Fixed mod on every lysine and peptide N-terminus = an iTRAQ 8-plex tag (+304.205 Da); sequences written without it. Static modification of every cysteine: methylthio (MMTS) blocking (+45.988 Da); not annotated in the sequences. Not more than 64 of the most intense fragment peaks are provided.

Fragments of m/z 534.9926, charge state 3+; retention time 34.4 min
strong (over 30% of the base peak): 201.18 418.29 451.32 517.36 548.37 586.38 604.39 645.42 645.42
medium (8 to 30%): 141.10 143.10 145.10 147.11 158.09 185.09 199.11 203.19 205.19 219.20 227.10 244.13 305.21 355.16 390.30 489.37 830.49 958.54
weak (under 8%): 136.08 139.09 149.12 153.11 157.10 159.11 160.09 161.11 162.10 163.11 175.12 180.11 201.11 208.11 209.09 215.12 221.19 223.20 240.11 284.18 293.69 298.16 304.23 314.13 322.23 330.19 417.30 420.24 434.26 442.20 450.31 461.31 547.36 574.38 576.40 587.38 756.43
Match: LVSPEQPPK (99%)
Mods: only the fixed ones | Precursor error: -2.6 ppm | Matched intensity: 55% | Bond coverage: 7 of 8 | From protein: Band 4.1-like protein 2 (EPB41L2, O43491) | Position in protein: 497-505 | Taxon: Homo sapiens | Observed mass: 1601.956 Da | Order not fixed by the main ion series: P4-E5
Peak annotations:
ion	m/z
int SP-CO	157.10
int SP	185.09
tag ion	305.21
int SPE	314.13
int PEQ	355.16
a1	390.30
b1	418.29
y1	451.32
a2	489.37
b2	517.36
y2	548.37
a3	576.40
b3-H2O	586.38
b3	604.39
y3	645.42
b5	830.49
b6	958.54

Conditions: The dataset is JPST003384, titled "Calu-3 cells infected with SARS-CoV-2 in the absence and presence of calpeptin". Biological source: Homo sapiens. Recorded for this sample: strain: Calu-3; material: cells. Protein digestion was performed with trypsin. MS instrument: TripleTOF 5600.